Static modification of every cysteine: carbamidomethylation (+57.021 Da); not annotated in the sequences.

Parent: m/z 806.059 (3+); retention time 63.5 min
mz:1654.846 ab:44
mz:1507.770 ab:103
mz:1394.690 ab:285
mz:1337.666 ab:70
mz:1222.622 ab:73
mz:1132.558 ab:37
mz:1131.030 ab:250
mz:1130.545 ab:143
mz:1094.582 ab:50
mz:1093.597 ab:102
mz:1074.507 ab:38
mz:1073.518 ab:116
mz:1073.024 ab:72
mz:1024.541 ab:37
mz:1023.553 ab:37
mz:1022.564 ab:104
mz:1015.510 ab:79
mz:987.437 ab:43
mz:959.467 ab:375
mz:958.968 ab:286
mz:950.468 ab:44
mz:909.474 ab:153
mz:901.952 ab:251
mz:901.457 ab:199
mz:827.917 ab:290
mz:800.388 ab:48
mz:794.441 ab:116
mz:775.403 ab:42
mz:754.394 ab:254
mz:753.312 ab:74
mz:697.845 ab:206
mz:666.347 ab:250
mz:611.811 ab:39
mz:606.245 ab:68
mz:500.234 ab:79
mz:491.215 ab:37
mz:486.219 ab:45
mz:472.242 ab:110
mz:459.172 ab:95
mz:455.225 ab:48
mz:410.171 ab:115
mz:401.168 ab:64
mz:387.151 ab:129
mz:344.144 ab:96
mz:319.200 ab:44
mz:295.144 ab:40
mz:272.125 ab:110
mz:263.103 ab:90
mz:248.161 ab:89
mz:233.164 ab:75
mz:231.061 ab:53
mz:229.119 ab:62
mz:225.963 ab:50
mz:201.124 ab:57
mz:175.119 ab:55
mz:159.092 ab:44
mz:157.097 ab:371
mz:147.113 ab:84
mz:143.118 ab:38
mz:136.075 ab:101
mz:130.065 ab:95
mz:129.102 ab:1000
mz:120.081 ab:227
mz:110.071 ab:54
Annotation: 120.081 is imm. F, 129.102 is a2, 136.075 is imm. Y, 147.113 is y1, 157.097 is b2, 201.124 is internal-DL-CO, 229.119 is internal-DL, 231.061 is internal-DD, 248.161 is y2, 263.103 is internal-DF, 272.125 is b3, 295.144 is internal-FF, 319.200 is y3, 344.144 is internal-DDL, 387.151 is b4, 410.171 is internal-DFF, 459.172 is internal-DDLD, 472.242 is a5, 491.215 is internal-DLDF, 500.234 is b5, 611.811 is y11^2, 666.347 is y6, 697.845 is y13^2, 754.394 is y14^2, 794.441 is y7, 800.388 is p-NH3^3, 827.917 is y15^2, 901.457 is y16^2, 901.952 is y16^2 iso1, 909.474 is y8, 950.468 is y17-NH3^2, 958.968 is y17^2, 959.467 is y17^2 iso1, 1015.510 is y18^2, 1022.564 is y9, 1073.024 is y19^2, 1073.518 is y19^2 iso1, 1093.597 is y10, 1130.545 is y20^2, 1222.622 is y11, 1337.666 is y12, 1394.690 is y13, 1507.770 is y14, 1654.846 is y15
Proposed peptide: GVDDLDFFIGDEAIDKPSYATK (99%)
Elemental formula: C109H162N24O38
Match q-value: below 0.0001
Measured neutral mass: 2415.155 Da

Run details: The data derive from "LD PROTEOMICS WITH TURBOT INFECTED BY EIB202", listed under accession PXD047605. Sample origin: Scophthalmus maximus. Sample conditions: material: liver lipid droplets; time: 48 hours post-injection; treatment: PBS injection (control). Proteins were proteolysed with trypsin. These are HCD spectra acquired on Q Exactive HF.